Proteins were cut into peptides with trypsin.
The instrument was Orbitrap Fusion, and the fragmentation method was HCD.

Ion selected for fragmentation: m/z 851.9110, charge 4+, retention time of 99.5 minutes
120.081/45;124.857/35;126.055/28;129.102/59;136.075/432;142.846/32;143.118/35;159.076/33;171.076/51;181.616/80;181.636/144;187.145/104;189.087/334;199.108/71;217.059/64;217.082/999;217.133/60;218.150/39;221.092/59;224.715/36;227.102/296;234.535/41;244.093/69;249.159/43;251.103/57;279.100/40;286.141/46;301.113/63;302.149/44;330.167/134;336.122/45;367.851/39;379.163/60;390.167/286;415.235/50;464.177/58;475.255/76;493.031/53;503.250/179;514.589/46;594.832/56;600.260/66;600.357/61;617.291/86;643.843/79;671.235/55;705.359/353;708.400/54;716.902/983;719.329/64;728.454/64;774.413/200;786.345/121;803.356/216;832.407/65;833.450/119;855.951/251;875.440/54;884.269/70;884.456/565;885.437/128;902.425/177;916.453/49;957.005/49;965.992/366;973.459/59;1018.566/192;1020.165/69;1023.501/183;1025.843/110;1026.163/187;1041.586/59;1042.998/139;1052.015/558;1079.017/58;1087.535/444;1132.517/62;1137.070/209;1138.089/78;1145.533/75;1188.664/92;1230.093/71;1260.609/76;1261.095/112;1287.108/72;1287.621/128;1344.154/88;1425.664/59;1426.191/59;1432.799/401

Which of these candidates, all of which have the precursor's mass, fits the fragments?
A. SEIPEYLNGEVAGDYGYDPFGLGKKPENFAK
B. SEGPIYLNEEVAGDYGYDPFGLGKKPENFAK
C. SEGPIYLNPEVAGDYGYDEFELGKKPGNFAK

Pick A, SEIPEYLNGEVAGDYGYDPFGLGKKPENFAK.

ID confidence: 99%
Peak labels:
120.08	Imm-F
129.10	y1-H2O
136.08	Imm-Y
189.09	a2
199.11	int. PE-CO
217.08	b2
218.15	y2
221.09	int. YG
227.10	int. PE
244.09	int. EN
251.10	int. DY-CO
279.10	int. DY
286.14	int. GEV
301.11	int. NGE
302.15	int. PFG
330.17	b3
336.12	int. GDY
390.17	int. PEY
415.24	int. PFGL
503.25	int. IPEY
594.83	y11++
617.29	int. PEYLN
705.36	y6
708.40	y13-NH3++
716.90	y13++
719.33	b6
774.41	y14++
832.41	b7
833.45	y7
855.95	y15++
875.44	y16-H2O++
884.46	y16++
965.99	y17++
1018.57	y9
1023.50	y18++
1025.84	y28+++
1043.00	y19-H2O++
1052.02	y19++
1079.02	y20-NH3++
1087.54	y20++
1132.52	b10
1137.07	y21++
1188.66	y11
1230.09	y23++
1287.11	y24++
1432.80	y13